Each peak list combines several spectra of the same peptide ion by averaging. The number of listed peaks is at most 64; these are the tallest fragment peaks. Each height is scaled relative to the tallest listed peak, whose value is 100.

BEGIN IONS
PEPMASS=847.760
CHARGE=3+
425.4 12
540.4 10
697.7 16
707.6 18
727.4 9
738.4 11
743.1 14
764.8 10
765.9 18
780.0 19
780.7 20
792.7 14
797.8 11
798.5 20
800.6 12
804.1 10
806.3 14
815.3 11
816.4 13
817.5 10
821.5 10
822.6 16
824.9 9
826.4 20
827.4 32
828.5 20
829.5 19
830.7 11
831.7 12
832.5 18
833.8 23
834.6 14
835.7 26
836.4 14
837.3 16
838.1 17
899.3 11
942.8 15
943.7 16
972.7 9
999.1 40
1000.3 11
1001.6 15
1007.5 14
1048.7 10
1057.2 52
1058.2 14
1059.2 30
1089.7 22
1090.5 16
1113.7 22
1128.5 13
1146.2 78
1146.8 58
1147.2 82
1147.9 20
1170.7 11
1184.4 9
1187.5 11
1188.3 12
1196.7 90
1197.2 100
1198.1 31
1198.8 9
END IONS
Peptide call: MALLVQELLHHQWDTADDIHR
Match probability: 99%
PTMs: none
Chemical formula: C112H173N33O33S
Organism: Rattus norvegicus
Residues whose order the peaks leave open: M1-L3, E7-L8, H10-Q12, T15-D17, I19-H20
Fragment matches:
- 425.4: y3
- 540.4: y4
- 707.6: b12^2
- 765.9: y12^2
- 800.6: b13^2
- 822.6: y13^2
- 827.4: y7
- 828.5: y7 M+1
- 943.7: y15^2
- 1001.6: b17^2
- 1007.5: y16^2
- 1057.2: y17^2
- 1059.2: b18^2
- 1113.7: y18^2
- 1128.5: y9
- 1184.4: b20^2

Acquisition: The sample derives from Rattus norvegicus. Fragmented using CID. Low-resolution MS/MS; allow 0.5 m/z on fragment masses.